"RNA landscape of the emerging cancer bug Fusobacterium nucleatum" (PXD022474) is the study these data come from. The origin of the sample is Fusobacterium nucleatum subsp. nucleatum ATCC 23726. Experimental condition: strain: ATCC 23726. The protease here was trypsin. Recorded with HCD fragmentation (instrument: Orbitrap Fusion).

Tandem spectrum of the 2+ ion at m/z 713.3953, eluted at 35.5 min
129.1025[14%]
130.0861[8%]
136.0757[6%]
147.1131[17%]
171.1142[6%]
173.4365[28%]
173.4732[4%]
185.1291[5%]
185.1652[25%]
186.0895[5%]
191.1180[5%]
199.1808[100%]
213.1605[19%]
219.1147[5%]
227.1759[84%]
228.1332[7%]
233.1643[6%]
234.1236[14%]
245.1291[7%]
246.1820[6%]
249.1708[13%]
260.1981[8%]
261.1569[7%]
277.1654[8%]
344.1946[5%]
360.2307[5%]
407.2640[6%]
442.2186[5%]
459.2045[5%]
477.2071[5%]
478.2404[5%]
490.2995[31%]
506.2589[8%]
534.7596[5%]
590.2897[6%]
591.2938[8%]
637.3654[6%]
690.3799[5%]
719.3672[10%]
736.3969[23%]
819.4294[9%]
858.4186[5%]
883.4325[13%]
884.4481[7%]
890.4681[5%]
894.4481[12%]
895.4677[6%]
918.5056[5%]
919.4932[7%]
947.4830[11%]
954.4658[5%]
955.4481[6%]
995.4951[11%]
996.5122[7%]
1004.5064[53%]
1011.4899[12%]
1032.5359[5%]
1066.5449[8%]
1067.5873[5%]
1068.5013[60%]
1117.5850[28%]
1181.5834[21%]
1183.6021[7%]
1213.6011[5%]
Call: VLFATGEAFPFVK, probability 98%
Mods: none
Calculated monoisotopic mass: 1424.7704 Da
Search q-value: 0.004
Protein match: Glycogen synthase (glgA, Q8RF65)
Protein positions: 3-15
Species: Fusobacterium nucleatum
Marked peaks: y1-H2O 129.1025, y1-NH3 130.0861, y1 147.1131, a2 185.1652, b2 213.1605, y2 246.1820, b3 360.2307, y4 490.2995, y5 637.3654, y7-H2O 819.4294, y10 1066.5449, y11 1213.6011